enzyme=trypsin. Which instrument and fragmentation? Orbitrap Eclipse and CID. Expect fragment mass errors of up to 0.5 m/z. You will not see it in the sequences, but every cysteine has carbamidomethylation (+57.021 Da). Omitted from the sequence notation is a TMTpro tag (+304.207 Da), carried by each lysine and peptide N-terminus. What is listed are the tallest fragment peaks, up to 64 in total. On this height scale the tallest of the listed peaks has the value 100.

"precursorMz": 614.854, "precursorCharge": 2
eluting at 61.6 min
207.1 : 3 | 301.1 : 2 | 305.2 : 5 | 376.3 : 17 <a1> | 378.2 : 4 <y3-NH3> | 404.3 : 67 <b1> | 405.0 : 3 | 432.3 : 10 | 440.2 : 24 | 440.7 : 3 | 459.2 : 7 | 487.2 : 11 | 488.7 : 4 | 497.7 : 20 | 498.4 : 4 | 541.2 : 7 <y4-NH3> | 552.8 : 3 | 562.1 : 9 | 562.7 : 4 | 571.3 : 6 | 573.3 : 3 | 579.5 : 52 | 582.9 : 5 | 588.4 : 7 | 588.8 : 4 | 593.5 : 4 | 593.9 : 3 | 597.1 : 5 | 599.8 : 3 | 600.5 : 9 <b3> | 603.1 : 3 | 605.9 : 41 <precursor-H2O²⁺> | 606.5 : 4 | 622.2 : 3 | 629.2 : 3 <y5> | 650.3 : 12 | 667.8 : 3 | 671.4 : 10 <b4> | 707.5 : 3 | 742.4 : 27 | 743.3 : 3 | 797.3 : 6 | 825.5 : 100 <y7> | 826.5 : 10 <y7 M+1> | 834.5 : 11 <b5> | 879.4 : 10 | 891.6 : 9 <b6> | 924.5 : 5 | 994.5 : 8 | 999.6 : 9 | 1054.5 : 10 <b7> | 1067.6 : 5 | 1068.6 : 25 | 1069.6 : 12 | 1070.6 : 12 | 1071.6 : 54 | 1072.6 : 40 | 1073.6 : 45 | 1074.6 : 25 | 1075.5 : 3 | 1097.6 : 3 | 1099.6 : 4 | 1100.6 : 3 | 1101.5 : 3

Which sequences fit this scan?
VPVAYGYR
Posterior probability: 0.98

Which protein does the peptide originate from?
(S)-3-amino-2-methylpropionate transaminase (gabT, A0ABY3WGA2), residues 184 to 191; it is shared, with other genes numbering 1.

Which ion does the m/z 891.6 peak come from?
At m/z 891.6 the ion is b6, which denotes the first 6 residues (VPVAYG), charge 1+.

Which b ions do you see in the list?
b1, b3, b4, b5, b6 and b7.

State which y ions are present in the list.
y5 and y7.